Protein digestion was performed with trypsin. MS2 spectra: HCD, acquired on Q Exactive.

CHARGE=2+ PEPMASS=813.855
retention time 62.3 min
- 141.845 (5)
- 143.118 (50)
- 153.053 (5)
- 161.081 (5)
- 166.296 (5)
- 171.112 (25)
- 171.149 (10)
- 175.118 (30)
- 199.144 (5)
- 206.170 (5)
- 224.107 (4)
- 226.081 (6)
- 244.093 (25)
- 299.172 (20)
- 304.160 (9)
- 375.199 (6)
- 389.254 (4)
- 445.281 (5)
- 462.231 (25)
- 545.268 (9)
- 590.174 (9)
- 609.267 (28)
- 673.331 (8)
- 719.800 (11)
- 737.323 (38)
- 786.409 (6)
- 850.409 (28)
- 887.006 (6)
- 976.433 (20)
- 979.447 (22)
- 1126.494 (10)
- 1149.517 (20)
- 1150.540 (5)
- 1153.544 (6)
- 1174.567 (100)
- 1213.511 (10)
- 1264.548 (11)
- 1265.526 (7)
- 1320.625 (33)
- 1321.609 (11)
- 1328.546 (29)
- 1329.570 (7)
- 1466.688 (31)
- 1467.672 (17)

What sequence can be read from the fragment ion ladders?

Taking the precursor at m/z 813.855 with its charge of 2+, we get a neutral mass of 1625.695 Da.

Take water plus a proton (19.018) as the start and read the y series from the C-terminus:
y1 175.118: +156.100 = R
y2 304.160: +129.042 = E
y3 375.199: +71.039 = A
y4 462.231: +87.032 = S
y5 609.267: +147.036 = M(+15.99)
y6 737.323: +128.056 = Q
y7 850.409: +113.086 = L/I
y8 979.447: +129.038 = E
y9 1126.494: +147.047 = M(+15.99)
y10 1213.511: +87.017 = S
y11 1328.546: +115.035 = D
Beyond the last y ion, up to the whole peptide (MH+): 298.16 = a gap (residues unknown)

Stepping through the b ions from the N-terminus, beginning from a proton (1.007):
b2 171.112: +170.105 = maybe A + V, or G + L/I; order not shown
b3 299.172: +128.060 = Q

Partial sequence: [170.105 Da]QDSM[+15.9949]ELQM[+15.9949]SAER. Read L as L or I.

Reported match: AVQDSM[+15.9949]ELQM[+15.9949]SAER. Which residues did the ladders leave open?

AV accounts for the 170.105 gap (calc. 170.106).
The whole peptide comes to 1625.703 Da, against 1625.695 measured.

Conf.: highly likely
Assigned peaks:
| m/z | ion |
|---|---|
| 143.118 | a2 |
| 737.323 | y6 |
| 175.118 | y1 |
| 1328.546 | y11 |
| 850.409 | y7 |
| 609.267 | y5 |
| 462.231 | y4 |
| 171.112 | b2 |
| 244.093 | int. QD |
| 979.447 | y8 |
| 1149.517 | y10-CH4SO |
| 299.172 | b3 |
| 719.800 | y12-H2O++ |
| 1264.548 | y11-CH4SO |
| 1213.511 | y10 |
| 1126.494 | y9 |
| 304.160 | y2 |
| 545.268 | y5-CH4SO |
| 673.331 | y6-CH4SO |
| 786.409 | y7-CH4SO |
| 375.199 | y3 |